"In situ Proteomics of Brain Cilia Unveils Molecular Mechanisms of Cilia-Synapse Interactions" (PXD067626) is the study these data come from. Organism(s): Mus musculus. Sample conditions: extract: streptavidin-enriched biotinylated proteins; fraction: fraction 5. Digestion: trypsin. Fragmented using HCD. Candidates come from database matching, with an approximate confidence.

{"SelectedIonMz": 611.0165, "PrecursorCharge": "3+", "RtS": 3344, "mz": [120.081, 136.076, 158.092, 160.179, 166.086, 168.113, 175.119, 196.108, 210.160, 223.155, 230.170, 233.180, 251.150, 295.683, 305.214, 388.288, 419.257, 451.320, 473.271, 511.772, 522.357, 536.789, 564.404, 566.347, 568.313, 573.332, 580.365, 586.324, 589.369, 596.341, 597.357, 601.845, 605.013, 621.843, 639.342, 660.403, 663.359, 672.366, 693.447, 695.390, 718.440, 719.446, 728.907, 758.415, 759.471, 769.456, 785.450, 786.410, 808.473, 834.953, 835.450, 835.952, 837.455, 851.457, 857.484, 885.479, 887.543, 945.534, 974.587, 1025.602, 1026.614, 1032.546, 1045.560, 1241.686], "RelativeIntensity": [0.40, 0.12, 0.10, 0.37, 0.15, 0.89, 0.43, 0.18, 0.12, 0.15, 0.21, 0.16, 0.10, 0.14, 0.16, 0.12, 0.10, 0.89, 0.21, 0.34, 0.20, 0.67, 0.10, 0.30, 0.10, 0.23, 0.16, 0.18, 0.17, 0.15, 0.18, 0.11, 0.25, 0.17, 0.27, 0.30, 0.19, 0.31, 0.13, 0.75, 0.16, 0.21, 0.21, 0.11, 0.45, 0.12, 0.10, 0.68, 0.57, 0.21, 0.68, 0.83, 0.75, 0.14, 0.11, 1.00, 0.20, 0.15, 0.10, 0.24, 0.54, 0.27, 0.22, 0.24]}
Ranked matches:
1) [TMTpro]-REPVGNDVATILSR (confidence 99%)
PTMs: a TMTpro tag on the N-terminus
Molecular formula: C72[13C]7H136N22[15N]2O25
Monoisotopic mass: 1830.0284 Da
Error: -0.4 ppm
Share of listed intensity explained: 25%
Backbone bonds with an ion: 9 of 13
Source protein: Actin-binding protein WASF3 (Wasf3, Q8VHI6)
Protein positions: 466-479
Stretches of unproven order: R1-E2, P3-V4, G5-D7
Interpreted peaks:
y1 175.119
y5 589.369
y6 660.403
y7 759.471
y10 1045.560
y12 1241.686
b2++ 295.683
b7++ 536.789
b8++ 586.324
b9++ 621.843
b10++ 672.366
b11++ 728.907
b12++ 785.450
y1-NH3 158.092
b2-NH3 573.332
b4-NH3 769.456
b10-H2O++ 663.359
prec-H2O+++ 605.013
tag ion 305.214